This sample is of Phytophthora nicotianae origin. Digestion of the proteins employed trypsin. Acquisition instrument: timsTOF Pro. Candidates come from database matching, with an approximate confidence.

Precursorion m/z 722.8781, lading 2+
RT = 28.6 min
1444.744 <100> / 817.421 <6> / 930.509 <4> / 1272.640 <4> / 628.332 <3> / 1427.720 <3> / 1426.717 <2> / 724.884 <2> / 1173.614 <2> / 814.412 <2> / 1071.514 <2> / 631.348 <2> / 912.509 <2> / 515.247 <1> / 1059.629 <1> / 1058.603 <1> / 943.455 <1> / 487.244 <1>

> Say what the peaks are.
{"y5": 631.348, "y6 +W": 817.421, "y7 +L": 930.509, "y8 +K": 1058.603, "b5": 515.247, "b6 +L": 628.332, "b7 +W": 814.412, "b8 +E": 943.455, "b9 +Q": 1071.514, "prec": 1444.744}

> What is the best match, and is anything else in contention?
- GDVDKLWEQLNK, probability 99%